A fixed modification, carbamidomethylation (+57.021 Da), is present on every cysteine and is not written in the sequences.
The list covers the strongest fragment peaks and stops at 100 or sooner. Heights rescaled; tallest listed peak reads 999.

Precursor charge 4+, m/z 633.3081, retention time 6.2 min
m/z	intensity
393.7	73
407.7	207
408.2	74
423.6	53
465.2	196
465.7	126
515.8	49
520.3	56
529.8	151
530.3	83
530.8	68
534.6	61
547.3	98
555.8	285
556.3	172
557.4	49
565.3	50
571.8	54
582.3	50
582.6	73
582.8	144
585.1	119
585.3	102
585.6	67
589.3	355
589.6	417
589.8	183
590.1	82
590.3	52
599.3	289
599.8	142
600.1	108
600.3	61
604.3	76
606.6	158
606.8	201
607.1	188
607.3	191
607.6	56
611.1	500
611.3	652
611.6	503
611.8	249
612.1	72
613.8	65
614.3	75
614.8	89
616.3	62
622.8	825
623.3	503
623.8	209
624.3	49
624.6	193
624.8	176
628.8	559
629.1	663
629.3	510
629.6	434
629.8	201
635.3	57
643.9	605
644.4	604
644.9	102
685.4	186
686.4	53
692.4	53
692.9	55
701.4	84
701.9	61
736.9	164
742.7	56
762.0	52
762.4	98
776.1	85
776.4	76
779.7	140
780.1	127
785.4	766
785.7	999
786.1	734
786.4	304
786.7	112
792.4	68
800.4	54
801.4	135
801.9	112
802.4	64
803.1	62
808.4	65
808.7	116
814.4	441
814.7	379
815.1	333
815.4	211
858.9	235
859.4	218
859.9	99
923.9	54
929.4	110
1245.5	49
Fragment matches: 407.7 b7++; 465.2 b8++; 529.8 b9++; 556.3 b5; 557.4 b5 13C; 565.3 b10++; 622.8 b11++; 629.1 p-H2O++++; 643.9 y12++; 685.4 b6; 686.4 b6 13C; 701.4 y13++; 736.9 y14++; 785.7 b21+++; 801.4 y15++ or y22+++; 814.4 b7; 814.7 b22+++; 858.9 y16++; 929.4 b8
First choice: KRAAEEEDEADPKRQKTENGASA - 99%
Mods: none
Formula: C101H168N34O42
Mass error: -0.9 ppm
Intensity explained: 29%
Backbone bonds with an ion: 9 of 22
From protein: Parathymosin (PTMS, P20962)
Protein positions: 80-102
Neutral mass: 2529.203 Da
Residues whose order the peaks leave open: K1-E5, P12-A21

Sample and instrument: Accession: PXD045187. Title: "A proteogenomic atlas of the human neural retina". Sample species: Homo sapiens. The protein sample was treated with chymotrypsin for digestion. What were the spectra measured on? timsTOF Pro 2. MS2 resolution: low (0.5 m/z tolerance).